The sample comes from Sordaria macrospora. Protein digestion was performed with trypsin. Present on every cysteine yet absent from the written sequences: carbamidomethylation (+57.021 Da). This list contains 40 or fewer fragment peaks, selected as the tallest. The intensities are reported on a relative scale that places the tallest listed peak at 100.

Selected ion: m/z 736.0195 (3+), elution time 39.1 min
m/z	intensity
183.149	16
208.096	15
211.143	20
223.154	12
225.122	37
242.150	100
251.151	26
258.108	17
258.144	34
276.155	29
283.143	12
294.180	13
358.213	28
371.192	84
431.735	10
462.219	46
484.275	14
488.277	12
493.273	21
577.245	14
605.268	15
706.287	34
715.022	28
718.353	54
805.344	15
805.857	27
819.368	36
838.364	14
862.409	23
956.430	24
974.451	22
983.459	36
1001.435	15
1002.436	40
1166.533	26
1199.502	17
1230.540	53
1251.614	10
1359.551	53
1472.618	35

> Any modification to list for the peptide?
The answer is no.

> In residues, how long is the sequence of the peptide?
It contains 18 residues.

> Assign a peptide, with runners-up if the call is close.
IQELLHICNEHIEDGEEK [almost certain, 99%]

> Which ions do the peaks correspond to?
223.154 [int(LH-CO)] | 225.122 [b2-NH3] | 242.150 [b2] | 251.151 [int(LH)] | 258.108 [int(QE)] | 258.144 [y2-H2O] | 276.155 [y2] | 371.192 [b3] | 462.219 [y4] | 484.275 [b4] | 493.273 [int(ELLH)] | 577.245 [y5] | 706.287 [y6] | 805.344 [y13²⁺] | 819.368 [y7] | 956.430 [y8] | 974.451 [y16-NH3²⁺] | 1199.502 [y10] | 1359.551 [y11] | 1472.618 [y12]